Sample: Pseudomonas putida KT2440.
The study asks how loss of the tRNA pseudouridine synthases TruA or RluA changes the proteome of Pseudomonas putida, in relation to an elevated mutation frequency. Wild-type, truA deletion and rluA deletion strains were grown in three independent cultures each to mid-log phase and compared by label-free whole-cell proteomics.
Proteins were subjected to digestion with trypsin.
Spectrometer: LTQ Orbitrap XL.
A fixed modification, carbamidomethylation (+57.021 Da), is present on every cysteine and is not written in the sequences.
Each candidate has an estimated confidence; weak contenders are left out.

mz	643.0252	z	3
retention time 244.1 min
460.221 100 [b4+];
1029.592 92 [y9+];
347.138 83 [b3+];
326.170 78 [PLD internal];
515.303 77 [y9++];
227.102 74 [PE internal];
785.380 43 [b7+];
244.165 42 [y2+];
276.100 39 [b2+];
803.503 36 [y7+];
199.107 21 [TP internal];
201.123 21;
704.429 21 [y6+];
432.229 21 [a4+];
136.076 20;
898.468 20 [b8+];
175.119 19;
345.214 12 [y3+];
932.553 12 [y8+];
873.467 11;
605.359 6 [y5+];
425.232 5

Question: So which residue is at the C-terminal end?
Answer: The residue is lysine (K).

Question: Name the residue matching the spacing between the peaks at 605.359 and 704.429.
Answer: With a residue mass of 99.068, valine (V) matches the gap of 99.070.

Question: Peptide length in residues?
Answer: 17 amino acid residues.

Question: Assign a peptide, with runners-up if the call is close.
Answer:
- M[+15.9949]QAIPLDIPEVVLFTPK [99%]

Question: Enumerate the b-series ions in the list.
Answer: b2, b3, b4, b7 and b8.

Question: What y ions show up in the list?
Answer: y2, y3, y5, y6, y7, y8 and y9.

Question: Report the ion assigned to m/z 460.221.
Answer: The ion b4+ accounts for m/z 460.221: the first 4 residues (MQAI), charge 1+.